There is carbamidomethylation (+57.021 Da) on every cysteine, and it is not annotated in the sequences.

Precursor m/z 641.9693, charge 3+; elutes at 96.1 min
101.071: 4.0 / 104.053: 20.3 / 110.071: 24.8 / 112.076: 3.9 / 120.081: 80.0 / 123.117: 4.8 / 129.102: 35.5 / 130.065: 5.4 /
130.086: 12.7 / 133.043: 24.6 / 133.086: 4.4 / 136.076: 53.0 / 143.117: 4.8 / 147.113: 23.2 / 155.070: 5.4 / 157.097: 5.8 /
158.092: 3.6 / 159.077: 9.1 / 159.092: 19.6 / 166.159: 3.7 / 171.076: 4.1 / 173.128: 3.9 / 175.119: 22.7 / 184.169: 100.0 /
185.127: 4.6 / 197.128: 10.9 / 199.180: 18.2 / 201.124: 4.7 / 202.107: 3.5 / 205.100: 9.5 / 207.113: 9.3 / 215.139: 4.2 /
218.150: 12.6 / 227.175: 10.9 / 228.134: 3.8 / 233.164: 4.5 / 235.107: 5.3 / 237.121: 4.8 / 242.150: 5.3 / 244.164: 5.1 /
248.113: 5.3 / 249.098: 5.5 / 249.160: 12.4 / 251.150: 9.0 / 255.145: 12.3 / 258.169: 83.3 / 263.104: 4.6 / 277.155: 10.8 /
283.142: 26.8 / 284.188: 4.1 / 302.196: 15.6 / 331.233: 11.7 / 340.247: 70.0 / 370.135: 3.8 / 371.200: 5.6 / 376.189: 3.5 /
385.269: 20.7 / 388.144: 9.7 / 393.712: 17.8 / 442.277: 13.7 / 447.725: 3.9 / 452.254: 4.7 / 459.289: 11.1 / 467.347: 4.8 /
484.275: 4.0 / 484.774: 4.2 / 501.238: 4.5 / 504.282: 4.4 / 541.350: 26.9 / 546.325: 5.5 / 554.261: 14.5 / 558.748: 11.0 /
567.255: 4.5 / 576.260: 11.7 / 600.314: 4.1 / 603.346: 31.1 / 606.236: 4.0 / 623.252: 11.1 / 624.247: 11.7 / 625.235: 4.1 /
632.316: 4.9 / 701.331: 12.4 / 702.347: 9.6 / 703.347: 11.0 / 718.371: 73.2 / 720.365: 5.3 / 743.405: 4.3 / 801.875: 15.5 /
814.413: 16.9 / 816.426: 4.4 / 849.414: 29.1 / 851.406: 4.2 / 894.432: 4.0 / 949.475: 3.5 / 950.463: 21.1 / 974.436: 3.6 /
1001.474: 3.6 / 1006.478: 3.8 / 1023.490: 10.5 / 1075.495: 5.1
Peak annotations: 147.113 is y1+; 218.150 is y2+; 331.233 is y3+; 459.289 is y5+; 546.325 is y6+; 603.346 is y7+; 718.371 is y8+; 849.414 is y9+; 950.463 is y10+; 554.261 is b4+; 701.331 is b5+; 814.413 is b6+; 974.436 is b7+; 1075.495 is b8+; 129.102 is y1-H2O+; 130.086 is y1-NH3+; 201.124 is y2-NH3+; 283.142 is a2+; 242.150 is internal GAL; 376.189 is internal DFL; 504.282 is internal KDFL; 104.053 is imm M; 120.081 is imm F; 133.043 is imm C(cam); 136.076 is imm Y
Putative peptide: FYKDFLCTMDGSGALAK
Probability correct: 99%
Chemical formula: C86H130N20O26S2
Monoisotopic mass: 1922.8907 Da
Bond coverage: 12 of 16
Protein: Coiled-coil domain-containing protein 81 (CCDC81, Q6ZN84)
Protein's organism: Homo sapiens
Measured neutral mass: 1922.886 Da
Order not shown by the fragments: F1-D4, G13-A14

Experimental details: The sample was obtained from Homo sapiens. Conditions of this sample: material: ejaculated spermatozoa. Proteins were subjected to digestion with trypsin. Fragmentation mode: HCD.